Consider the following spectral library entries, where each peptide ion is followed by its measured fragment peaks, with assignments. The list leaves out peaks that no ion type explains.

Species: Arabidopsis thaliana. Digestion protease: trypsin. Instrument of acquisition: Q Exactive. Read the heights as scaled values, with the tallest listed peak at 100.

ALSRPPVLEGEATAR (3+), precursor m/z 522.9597
<peaks>
[418.243, 24] y4,
[428.257, 8] b4,
[604.306, 62] y6,
[661.366, 12] b13(2+),
[691.880, 100] y13(2+),
[721.440, 54] b7,
[733.351, 49] y7,
[834.524, 34] b8,
[846.446, 27] y8
</peaks>
Estimated confidence: very high, 99%

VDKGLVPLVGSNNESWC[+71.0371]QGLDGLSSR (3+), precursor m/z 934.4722
<peaks>
[349.185, 12] y3,
[398.281, 8] int KGLV,
[513.301, 15] b5,
[519.292, 30] y5,
[553.771, 6] y10(2+),
[612.372, 47] b6,
[634.321, 21] y6,
[638.298, 3] y11-17(2+),
[646.808, 2] y11(2+),
[709.425, 2] b7,
[747.405, 10] y7,
[786.412, 2] y8-18,
[804.418, 65] y8,
[822.517, 15] b8,
[915.462, 15] y9-17,
[921.582, 20] b9,
[932.486, 59] y9,
[940.922, 4] y17(2+),
[981.945, 3] y18-17(2+),
[990.446, 4] y18(2+),
[1086.510, 20] y20-18(2+),
[1088.512, 5] y10-18,
[1095.521, 51] y20(2+),
[1106.531, 100] y10,
[1292.608, 51] y11,
[1361.623, 6] y12-18,
[1379.641, 77] y12,
[1422.757, 6] b14,
[1622.722, 15] y14,
[1695.881, 8] b16,
[1736.777, 10] y15,
[1880.826, 29] y17
</peaks>
Estimated confidence: high, 90%

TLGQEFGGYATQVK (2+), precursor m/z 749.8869
<peaks>
[475.285, 17] y4,
[766.405, 15] y7,
[823.433, 92] y8,
[970.503, 100] y9,
[1099.534, 67] y10,
[1284.614, 75] y12
</peaks>
Estimated confidence: very high, 99%

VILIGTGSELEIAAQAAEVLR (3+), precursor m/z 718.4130
<peaks>
[387.270, 10] y3,
[516.317, 19] y4,
[587.359, 54] y5,
[658.394, 58] y6,
[786.446, 58] y7,
[852.483, 9] b9-18,
[857.485, 100] y8,
[870.491, 14] b9,
[928.520, 97] y9,
[1041.604, 41] y10,
[1112.623, 28] b11,
[1170.653, 43] y11
</peaks>
Estimated confidence: very high, 99%